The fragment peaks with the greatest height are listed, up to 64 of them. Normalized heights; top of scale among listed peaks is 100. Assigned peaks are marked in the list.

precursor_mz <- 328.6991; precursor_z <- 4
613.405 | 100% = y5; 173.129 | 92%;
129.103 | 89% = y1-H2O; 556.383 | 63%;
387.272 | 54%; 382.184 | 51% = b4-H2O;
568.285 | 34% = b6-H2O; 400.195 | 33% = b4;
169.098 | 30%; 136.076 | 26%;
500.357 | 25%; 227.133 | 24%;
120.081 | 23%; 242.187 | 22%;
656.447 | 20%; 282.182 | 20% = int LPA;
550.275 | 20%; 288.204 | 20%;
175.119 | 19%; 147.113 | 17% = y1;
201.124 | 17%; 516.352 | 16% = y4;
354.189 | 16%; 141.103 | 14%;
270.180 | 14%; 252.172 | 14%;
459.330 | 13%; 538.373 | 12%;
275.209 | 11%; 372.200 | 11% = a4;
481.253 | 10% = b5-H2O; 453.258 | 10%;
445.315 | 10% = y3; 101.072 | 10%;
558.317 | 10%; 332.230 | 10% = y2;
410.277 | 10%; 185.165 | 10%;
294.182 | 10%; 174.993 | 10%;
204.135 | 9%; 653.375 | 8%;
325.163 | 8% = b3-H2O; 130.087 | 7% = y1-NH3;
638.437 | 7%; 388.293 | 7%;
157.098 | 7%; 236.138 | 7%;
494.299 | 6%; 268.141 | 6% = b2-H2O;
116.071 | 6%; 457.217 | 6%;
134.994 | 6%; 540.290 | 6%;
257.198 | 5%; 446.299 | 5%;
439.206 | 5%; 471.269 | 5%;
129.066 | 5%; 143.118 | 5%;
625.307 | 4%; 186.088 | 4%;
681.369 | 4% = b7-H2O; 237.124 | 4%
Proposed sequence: ERGGVSLPALK[Carbamidomethyl]K - doubtful; or [Carbamidomethyl]-ERGGVSLPALKK - doubtful; or E[Carbamidomethyl]RGGVSLPALKK - doubtful
Same sequence; the site is what is uncertain.
Measured neutral mass: 1310.767 Da

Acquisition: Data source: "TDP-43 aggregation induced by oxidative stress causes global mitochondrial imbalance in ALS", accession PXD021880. Sampled organism(s): Mus musculus. The peptides come from proteins digested with trypsin. Instrument: Q Exactive HF. Fragment peaks have been charge-reduced to 1+ wherever their charge could be determined.